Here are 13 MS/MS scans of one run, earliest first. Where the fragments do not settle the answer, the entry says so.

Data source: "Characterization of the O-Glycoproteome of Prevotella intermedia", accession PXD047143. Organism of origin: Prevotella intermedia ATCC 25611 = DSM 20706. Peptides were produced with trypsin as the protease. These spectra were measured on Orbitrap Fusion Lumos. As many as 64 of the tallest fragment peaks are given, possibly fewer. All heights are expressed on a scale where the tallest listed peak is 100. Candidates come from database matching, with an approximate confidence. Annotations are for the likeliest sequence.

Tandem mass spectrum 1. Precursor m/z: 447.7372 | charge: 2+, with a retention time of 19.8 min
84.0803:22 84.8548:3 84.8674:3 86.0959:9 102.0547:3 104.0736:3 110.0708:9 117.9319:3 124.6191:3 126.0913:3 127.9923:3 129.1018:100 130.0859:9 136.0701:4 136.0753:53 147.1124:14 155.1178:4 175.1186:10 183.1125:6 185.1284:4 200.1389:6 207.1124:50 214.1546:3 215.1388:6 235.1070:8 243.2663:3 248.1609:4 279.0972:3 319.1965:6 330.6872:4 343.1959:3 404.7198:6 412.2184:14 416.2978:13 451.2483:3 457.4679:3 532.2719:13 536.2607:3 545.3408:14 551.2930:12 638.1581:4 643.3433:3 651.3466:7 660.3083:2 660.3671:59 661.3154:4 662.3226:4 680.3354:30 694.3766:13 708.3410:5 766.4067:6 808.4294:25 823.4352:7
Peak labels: y1 147.1124, y3 416.2978, y4 545.3408, y5 660.3671, y5^2+ 330.6872, y6 823.4352, y6^2+ 412.2184, b2 235.1070, y1-H2O 129.1018, y1-NH3 130.0859, y5-NH3 643.3433, a2 207.1124, int. YD 279.0972, imm(K-NH3) 84.0803, imm(L/I) 86.0959, imm(E) 102.0547, imm(Y) 136.0753
Match: AYDEIRK
Probability correct: 98%

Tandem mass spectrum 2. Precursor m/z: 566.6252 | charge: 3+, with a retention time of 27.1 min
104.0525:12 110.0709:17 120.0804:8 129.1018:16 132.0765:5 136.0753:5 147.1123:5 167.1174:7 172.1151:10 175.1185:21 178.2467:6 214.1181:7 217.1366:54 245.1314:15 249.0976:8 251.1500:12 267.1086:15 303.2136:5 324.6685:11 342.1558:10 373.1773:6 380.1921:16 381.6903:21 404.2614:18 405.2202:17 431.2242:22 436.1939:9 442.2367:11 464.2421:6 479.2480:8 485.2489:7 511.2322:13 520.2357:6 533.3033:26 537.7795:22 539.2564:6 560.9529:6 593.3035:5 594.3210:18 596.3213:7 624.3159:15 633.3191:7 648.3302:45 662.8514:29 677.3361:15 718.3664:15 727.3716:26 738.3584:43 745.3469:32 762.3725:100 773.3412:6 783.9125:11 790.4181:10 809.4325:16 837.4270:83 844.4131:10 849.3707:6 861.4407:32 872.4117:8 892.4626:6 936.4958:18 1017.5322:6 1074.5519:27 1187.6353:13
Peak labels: y1 175.1185, y2 303.2136, y3 404.2614, y4 533.3033, y5 648.3302, y5^2+ 324.6685, y6 762.3725, y6^2+ 381.6903, y7 861.4407, y7^2+ 431.2242, y9 1017.5322, y10 1074.5519, y10^2+ 537.7795, y11 1187.6353, y11^2+ 594.3210, y12^2+ 662.8514, y12^3+ 442.2367, y13^2+ 727.3716, y13^3+ 485.2489, y14^2+ 783.9125, b2 245.1314, b4 511.2322, b5 624.3159, b7 738.3584, b8 837.4270, b9 936.4958, y6-NH3 745.3469, y6-NH3^2+ 373.1773, y7-NH3 844.4131, y13-H2O^2+ 718.3664, a2 217.1366, a5 596.3213, a8 809.4325, p-NH3^3+ 560.9529, int. VN 214.1181, int. EH-H2O 249.0976, int. HL 251.1500, int. EH 267.1086, int. IEH 380.1921, imm(M) 104.0525, imm(H) 110.0709
Match: MIEHLGGVVNDETKR
Probability correct: 99%

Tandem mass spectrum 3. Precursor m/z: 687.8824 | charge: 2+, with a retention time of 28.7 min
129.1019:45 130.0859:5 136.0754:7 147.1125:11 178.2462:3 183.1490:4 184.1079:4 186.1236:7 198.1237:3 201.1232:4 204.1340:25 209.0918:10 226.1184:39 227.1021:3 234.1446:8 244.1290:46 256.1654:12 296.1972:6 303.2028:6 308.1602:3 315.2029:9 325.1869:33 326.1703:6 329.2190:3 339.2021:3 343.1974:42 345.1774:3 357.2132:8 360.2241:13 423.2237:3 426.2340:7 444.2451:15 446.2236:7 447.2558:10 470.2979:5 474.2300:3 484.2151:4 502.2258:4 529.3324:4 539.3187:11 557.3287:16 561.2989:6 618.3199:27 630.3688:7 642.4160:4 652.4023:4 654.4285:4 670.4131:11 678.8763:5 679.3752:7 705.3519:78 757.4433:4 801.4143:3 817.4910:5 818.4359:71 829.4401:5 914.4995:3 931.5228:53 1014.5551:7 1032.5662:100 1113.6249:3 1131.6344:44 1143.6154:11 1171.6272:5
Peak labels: y1 147.1125, y2 204.1340, y3 303.2028, y4 360.2241, y5 447.2558, y6 561.2989, y7 618.3199, y8 705.3519, y9 818.4359, y10 931.5228, y11 1032.5662, y12 1131.6344, y13^2+ 630.3688, b2 244.1290, b3 343.1974, b4 444.2451, b5 557.3287, b6 670.4131, b7 757.4433, b12 1171.6272, y1-H2O 129.1019, y1-NH3 130.0859, y2-H2O 186.1236, y9-NH3 801.4143, y10-NH3 914.4995, y11-H2O 1014.5551, y12-H2O 1113.6249, b2-H2O 226.1184, b2-NH3 227.1021, b3-H2O 325.1869, b3-NH3 326.1703, b4-H2O 426.2340, b5-H2O 539.3187, b6-H2O 652.4023, a3 315.2029, a5 529.3324, a6 642.4160, p-H2O^2+ 678.8763, p-NH3^2+ 679.3752, int. VT 201.1232, int. KVT 329.2190
Match: DKVTLLSGNSGVGK
Probability correct: 99%
Protein: Small ribosomal subunit biogenesis GTPase RsgA (rsgA, A0A2G9IG89)
Taxon: Prevotella intermedia

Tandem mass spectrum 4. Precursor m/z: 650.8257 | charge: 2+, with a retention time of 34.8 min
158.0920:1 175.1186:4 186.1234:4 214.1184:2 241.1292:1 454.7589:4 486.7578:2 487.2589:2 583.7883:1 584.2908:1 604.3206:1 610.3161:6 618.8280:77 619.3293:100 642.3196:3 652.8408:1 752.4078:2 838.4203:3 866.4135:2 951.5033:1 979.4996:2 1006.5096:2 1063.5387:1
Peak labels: y1 175.1186, y7^2+ 486.7578, b2 214.1184, b7 866.4135, b8 979.4996, y1-NH3 158.0920, y6-CH4SO 752.4078, y7-CH4SO^2+ 454.7589, a2 186.1234, a7 838.4203, a8 951.5033, p-CH4SO^2+ 618.8280, p-NH3^2+ 642.3196, y7^2+ 13C 487.2589, p-CH4SO^2+ 13C 619.3293
Match: NVDRFSFLM[Oxidation]R
Probability correct: 90%
Protein: Cell shape-determining protein MreB (mreB, A0A0S3ULS5)
Taxon: Prevotella intermedia

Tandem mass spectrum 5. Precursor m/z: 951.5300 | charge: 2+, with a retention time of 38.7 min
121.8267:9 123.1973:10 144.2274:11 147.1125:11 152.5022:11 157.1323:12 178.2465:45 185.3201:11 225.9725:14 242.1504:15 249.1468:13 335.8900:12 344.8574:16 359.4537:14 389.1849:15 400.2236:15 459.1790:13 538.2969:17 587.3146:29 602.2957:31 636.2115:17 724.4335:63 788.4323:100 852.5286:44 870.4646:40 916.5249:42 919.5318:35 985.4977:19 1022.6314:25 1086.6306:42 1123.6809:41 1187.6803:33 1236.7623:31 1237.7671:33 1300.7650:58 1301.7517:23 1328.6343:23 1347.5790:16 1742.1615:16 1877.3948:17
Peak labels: y1 147.1125, y7 788.4323, y8 916.5249, y10 1086.6306, y11 1187.6803, y12 1300.7650, b3 242.1504, b4 389.1849, b6 602.2957, y7-CH4SO 724.4335, y8-CH4SO 852.5286, y10-CH4SO 1022.6314, y11-CH4SO 1123.6809, y12-CH4SO 1236.7623, b6-CH4SO 538.2969, a2 157.1323, p-CH4SO^2+ 919.5318, y12-CH4SO 13C 1237.7671
Match: ALGM[Oxidation]NVLTAVKPGQLM[Oxidation]VK
Probability correct: 90%
Protein: Signal recognition particle protein (ffh, A0A2M8TPJ8)
Taxon: Prevotella intermedia

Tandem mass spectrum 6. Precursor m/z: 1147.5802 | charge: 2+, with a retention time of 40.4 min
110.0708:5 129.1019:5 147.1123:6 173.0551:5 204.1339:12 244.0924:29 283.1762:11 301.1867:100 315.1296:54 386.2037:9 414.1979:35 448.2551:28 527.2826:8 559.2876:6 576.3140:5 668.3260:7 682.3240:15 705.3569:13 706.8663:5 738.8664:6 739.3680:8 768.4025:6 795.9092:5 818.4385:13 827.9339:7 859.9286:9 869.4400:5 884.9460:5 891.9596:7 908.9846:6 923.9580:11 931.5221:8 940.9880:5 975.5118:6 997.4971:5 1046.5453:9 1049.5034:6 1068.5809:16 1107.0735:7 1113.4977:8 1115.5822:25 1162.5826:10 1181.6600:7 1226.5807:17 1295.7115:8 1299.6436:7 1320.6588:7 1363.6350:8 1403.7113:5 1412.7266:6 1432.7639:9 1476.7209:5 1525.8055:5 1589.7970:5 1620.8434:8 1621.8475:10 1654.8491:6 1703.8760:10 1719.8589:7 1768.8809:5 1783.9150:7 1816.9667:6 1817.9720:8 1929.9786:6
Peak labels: y1 147.1123, y2 204.1339, y3 301.1867, y4 448.2551, y5 576.3140, y6 705.3569, y7 818.4385, y8 931.5221, y9 1068.5809, y10 1181.6600, y11 1295.7115, y12 1432.7639, y14 1620.8434, y16^2+ 940.9880, b2 173.0551, b3 244.0924, b4 315.1296, b5 414.1979, b6 527.2826, b11 1113.4977, b12 1226.5807, b13 1363.6350, b13^2+ 682.3240, b14 1476.7209, b14^2+ 738.8664, b15 1589.7970, b16^2+ 859.9286, b17^2+ 923.9580, b18^2+ 997.4971, y1-H2O 129.1019, y3-H2O 283.1762, y5-NH3 559.2876, y15-CH4SO 1703.8760, y16-CH4SO 1816.9667, y16-CH4SO^2+ 908.9846, b11-CH4SO 1049.5034, b12-CH4SO 1162.5826, b13-CH4SO 1299.6436, b14-CH4SO 1412.7266, b15-CH4SO 1525.8055, b16-CH4SO 1654.8491, b18-CH4SO 1929.9786, a5 386.2037, p-CH4SO^2+ 1115.5822, imm(H) 110.0708, b14^2+ 13C 739.3680, y14 13C 1621.8475, y16-CH4SO 13C 1817.9720
Match: DGAAVIM[Oxidation]STHNIHLLEQFPGK
Probability correct: 99%

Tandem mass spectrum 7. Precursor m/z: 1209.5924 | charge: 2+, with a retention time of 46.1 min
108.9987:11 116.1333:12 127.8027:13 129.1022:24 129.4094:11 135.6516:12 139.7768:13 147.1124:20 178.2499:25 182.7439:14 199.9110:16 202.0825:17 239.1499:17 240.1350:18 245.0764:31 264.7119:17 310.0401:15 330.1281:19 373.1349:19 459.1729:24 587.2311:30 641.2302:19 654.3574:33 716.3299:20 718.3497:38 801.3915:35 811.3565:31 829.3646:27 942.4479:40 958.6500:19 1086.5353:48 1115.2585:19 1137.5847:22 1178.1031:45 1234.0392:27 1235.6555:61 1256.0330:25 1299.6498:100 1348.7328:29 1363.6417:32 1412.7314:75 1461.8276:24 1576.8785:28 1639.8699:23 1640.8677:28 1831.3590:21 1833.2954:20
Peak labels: y6 718.3497, y12 1363.6417, b3 330.1281, b4 459.1729, b5 587.2311, b7 829.3646, b8 942.4479, y6-CH4SO 654.3574, y7-CH4SO 801.3915, y9-CH4SO 1086.5353, y12-CH4SO 1299.6498, y13-CH4SO 1412.7314, b7-H2O 811.3565
Match: DVDEQKNIIGGVWVM[Oxidation]PIEGM[Oxidation]R
Probability correct: 90%

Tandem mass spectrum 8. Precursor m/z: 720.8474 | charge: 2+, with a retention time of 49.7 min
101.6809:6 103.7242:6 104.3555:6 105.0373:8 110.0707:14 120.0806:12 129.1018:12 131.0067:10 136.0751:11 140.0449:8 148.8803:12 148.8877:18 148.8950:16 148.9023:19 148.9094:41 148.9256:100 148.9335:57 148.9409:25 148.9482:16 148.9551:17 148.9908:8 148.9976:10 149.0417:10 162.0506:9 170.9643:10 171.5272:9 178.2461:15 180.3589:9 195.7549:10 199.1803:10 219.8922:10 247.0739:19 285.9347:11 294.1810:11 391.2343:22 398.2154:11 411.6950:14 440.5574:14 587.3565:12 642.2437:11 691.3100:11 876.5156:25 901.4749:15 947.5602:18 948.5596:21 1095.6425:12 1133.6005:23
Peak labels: y8 876.5156, y9 947.5602, b2 247.0739, y1-H2O 129.1018, imm(F) 120.0806, y9 13C 948.5596
Match: MDSC[Carbamidomethyl]AGLEFLGIK
Probability correct: 90%
Protein: Acetate kinase (ackA, A0A1P8JJ29)
Taxon: Prevotella intermedia

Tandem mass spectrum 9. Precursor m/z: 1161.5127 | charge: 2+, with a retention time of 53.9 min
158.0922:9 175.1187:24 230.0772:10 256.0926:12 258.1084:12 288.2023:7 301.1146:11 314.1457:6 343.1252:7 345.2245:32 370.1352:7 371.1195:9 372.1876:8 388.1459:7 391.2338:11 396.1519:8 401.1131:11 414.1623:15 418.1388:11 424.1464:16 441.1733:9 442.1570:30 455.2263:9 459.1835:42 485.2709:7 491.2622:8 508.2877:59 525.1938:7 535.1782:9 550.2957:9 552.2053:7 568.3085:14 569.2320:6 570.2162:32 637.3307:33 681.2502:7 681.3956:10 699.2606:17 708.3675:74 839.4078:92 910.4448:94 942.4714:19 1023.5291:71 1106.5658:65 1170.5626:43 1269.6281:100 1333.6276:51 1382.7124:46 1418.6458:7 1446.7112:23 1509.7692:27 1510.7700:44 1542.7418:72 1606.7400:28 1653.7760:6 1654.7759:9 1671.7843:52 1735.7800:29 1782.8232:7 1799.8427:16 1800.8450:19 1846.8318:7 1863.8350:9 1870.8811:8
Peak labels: y1 175.1187, y2 288.2023, y3 345.2245, y4 508.2877, y5 637.3307, y6 708.3675, y7 839.4078, y8 910.4448, y9 1023.5291, y10 1170.5626, y11 1333.6276, y12 1446.7112, y13 1606.7400, y14 1735.7800, y15 1863.8350, b4 388.1459, b5 459.1835, y1-NH3 158.0922, y4-NH3 491.2622, y10-CH4SO 1106.5658, y11-CH4SO 1269.6281, y12-CH4SO 1382.7124, y13-CH4SO 1542.7418, y14-CH4SO 1671.7843, y15-CH4SO 1799.8427, y15-NH3 1846.8318, y16-CH4SO 1870.8811, b3-H2O 256.0926, b4-H2O 370.1352, b4-NH3 371.1195, b5-H2O 441.1733, b5-NH3 442.1570, b6-H2O 569.2320, b6-NH3 570.2162, b7-NH3 699.2606, int. DN 230.0772, int. QE 258.1084, int. DNA 301.1146, int. NAQ 314.1457, int. QEC[Carbamidomethyl] 418.1388, y15-CH4SO 13C 1800.8450
Match: GTDNAQEC[Carbamidomethyl]LYM[Oxidation]LAMAEYGLR
Probability correct: 99%
Likely co-fragmented peptide: IINSGLTIPALQGTPYYQPFK (2+), giving y3 391.2338, b5 485.2709, y7 942.4714, y13 1509.7692

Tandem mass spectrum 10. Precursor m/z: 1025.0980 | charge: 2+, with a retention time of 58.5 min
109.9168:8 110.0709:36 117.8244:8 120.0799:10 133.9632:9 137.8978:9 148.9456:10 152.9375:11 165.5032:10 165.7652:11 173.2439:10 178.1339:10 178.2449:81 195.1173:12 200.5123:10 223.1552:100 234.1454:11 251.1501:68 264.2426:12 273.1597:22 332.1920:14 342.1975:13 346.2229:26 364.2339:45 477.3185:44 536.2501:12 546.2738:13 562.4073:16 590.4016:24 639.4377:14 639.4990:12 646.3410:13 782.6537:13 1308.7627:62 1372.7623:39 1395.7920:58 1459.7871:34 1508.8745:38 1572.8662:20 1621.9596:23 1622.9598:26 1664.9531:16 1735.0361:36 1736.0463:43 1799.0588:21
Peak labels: y12 1372.7623, y13 1459.7871, y14 1572.8662, y16 1799.0588, b2 251.1501, b3 364.2339, b4 477.3185, b5 590.4016, y12-CH4SO 1308.7627, y13-CH4SO 1395.7920, y14-CH4SO 1508.8745, y15-CH4SO 1621.9596, y16-CH4SO 1735.0361, b3-H2O 346.2229, a2 223.1552, a5 562.4073, imm(H) 110.0709, y15-CH4SO 13C 1622.9598, y16-CH4SO 13C 1736.0463
Match: HIILLSPSNLLM[Oxidation]ALQLTR
Probability correct: 90%

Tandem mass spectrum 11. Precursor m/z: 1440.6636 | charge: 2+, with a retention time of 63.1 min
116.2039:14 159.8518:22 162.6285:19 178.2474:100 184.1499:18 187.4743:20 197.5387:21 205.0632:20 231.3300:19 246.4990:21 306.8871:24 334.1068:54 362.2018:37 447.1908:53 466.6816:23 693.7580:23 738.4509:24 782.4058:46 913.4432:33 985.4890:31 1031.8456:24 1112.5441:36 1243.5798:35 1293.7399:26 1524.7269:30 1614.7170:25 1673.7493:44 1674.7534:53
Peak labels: y3 362.2018, y7 782.4058, y8 913.4432, y10 1112.5441, y11 1243.5798, y15 1673.7493, b2 205.0632, b3 334.1068, b4 447.1908, y15 13C 1674.7534
Match: GM[Oxidation]ELIASENFVSDEVMQAMGSYLTNK
Probability correct: 90%
Protein: Serine hydroxymethyltransferase (glyA, A0A2G8I1R4)
Taxon: Prevotella intermedia

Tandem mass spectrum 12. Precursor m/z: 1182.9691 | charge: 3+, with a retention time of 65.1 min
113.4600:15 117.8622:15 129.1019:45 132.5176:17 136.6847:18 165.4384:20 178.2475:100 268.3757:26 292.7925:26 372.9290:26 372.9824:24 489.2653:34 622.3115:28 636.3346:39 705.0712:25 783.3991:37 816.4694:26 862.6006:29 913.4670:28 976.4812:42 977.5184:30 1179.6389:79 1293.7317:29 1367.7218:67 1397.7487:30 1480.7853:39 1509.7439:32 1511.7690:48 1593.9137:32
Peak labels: y4 489.2653, y5 636.3346, y6 783.3991, y10 1179.6389, y12 1367.7218, y13 1480.7853, y14 1593.9137, b18^2+ 977.5184, y1-H2O 129.1019
Match: EALANQKPVETISESVKELISTPISVFFNIDK
Probability correct: 60%

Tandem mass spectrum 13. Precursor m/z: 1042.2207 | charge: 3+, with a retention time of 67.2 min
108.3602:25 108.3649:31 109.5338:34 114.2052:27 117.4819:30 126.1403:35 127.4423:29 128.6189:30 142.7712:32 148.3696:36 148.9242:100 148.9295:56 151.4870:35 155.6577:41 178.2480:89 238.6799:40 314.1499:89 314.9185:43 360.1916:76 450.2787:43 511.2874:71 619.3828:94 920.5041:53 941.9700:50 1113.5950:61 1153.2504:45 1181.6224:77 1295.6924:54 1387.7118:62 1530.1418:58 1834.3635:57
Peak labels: y5 619.3828, y8 920.5041, y10 1181.6224, b5 511.2874, b11 1113.5950, int. PVY 360.1916
Match: DKGPIPTYGALLC[Carbamidomethyl]PFSILFNSDVPVYLK
Probability correct: 60%